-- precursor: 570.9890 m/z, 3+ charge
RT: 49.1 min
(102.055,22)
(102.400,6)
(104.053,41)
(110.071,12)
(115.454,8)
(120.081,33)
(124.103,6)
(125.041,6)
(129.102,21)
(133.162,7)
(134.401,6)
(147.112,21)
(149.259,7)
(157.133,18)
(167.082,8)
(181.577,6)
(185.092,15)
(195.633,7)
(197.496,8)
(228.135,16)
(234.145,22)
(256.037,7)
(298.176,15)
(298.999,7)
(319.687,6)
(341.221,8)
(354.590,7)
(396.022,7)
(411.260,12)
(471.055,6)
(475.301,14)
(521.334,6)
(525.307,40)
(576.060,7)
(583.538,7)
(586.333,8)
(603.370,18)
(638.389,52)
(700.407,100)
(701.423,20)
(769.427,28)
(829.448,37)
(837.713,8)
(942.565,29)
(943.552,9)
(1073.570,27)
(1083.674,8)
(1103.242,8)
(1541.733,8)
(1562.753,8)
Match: PSLINIMIEPQATRK
Confidence in the match: confident, 99%
Mods: none; Chemical formula: C75H131N21O22S; Species: Homo sapiens
What each peak is:
  700.407 y6
  638.389 b6
  104.053 immonium M
  525.307 b5
  829.448 y7
  769.427 b7
  1073.570 y9
  102.055 immonium E
  129.102 y1-H2O
  147.112 y1
  228.135 internal IN
  298.176 b3
  185.092 b2
  475.301 y4
  411.260 b4
  167.082 b2-H2O
  586.333 y5-NH3

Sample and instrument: The biological source of the sample is Homo sapiens. The protease here was trypsin. Fragmentation type: HCD.